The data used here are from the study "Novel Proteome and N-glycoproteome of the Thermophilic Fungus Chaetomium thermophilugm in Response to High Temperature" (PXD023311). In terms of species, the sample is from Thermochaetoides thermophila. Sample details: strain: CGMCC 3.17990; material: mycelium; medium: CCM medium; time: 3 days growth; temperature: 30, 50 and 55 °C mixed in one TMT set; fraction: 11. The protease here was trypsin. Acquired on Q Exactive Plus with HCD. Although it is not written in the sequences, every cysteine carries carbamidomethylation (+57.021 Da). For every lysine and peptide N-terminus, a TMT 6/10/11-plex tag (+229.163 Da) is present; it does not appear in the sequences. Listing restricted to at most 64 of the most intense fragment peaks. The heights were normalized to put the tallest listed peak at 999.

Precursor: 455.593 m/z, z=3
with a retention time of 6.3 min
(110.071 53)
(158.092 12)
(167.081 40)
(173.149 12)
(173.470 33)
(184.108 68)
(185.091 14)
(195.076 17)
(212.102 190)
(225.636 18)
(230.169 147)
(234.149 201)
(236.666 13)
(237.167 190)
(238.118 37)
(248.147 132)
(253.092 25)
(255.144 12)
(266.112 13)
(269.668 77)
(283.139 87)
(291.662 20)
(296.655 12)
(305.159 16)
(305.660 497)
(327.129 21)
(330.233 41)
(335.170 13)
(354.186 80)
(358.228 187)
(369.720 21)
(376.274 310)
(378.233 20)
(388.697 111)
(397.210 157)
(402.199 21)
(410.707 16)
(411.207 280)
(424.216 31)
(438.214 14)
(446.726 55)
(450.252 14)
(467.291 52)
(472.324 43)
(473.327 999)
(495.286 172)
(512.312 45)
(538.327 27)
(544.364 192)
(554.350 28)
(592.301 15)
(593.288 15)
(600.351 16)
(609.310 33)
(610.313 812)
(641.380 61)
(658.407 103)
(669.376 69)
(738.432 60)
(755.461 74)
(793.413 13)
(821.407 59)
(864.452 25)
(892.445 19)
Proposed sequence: QHDPNAPK
Chance of being right: 99%
Competing matches: none close
Calculated monoisotopic mass: 1363.7614 Da; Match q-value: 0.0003; Source protein: Putative high mobility group protein (CTHT_0060550, G0SF24); Position in protein: 131-138; Observed mass: 1363.757 Da; Stretches of unproven order: none
Matched peaks: 376.27 y1 +K | 473.33 y2 +P | 237.17 y2^2 | 544.36 y3 +A | 658.41 y4 +N | 755.46 y5 +P | 378.23 y5^2 | 358.23 b1 +Q | 495.29 b2 +H | 248.15 b2^2 | 610.31 b3 +D | 305.66 b3^2 | 354.19 b4^2 +P | 821.41 b5 +N | 411.21 b5^2 | 892.45 b6 +A | 446.73 b6^2 | 641.38 y4-NH3 | 738.43 y5-NH3 | 369.72 y5-NH3^2 | 592.30 b3-H2O | 593.29 b3-NH3 | 296.66 b3-H2O^2 | 402.20 b5-H2O^2 | 438.21 b6-NH3^2 | 330.23 a1 | 467.29 a2 | 793.41 a5 | 864.45 a6 | 184.11 int(PN-CO) | 212.10 int(PN) | 253.09 int(HD) | 283.14 int(PNA) | 327.13 int(DPN) | 110.07 imm(H) | 230.17 whole tag